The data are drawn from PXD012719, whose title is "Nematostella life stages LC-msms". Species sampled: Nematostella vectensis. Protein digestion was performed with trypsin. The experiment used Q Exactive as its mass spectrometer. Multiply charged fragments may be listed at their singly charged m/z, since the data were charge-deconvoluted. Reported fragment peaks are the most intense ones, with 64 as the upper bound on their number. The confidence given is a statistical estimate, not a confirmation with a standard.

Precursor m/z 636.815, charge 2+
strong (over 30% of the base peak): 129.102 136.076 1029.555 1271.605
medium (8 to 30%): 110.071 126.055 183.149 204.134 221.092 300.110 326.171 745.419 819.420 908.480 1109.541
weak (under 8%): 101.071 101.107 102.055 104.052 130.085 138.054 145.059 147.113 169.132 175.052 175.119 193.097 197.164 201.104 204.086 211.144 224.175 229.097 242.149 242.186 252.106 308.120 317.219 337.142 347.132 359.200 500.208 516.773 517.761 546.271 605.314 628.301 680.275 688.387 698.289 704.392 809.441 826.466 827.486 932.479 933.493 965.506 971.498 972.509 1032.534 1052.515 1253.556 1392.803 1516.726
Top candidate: YGSGYGGNSLLGK
Confidence in the match: very strong, 99%
Theoretical neutral mass: 1271.6146 Da | Explained intensity: 35% | Bond coverage: 7 of 12 | Stretches of unproven order: Y1-G2, G6-L10
Matched peaks: 101.107 [Imm-K], 129.102 [y1-H2O], 130.085 [y1-NH3], 136.076 [Imm-Y], 147.113 [y1], 193.097 [a2], 204.134 [y2], 221.092 [b2], 308.120 [b3], 317.219 [y3], 347.132 [b4-H2O], 517.761 [y11-H2O++], 546.271 [y12-H2O++], 628.301 [precursor-NH3++], 745.419 [y8], 908.480 [y9], 965.506 [y10]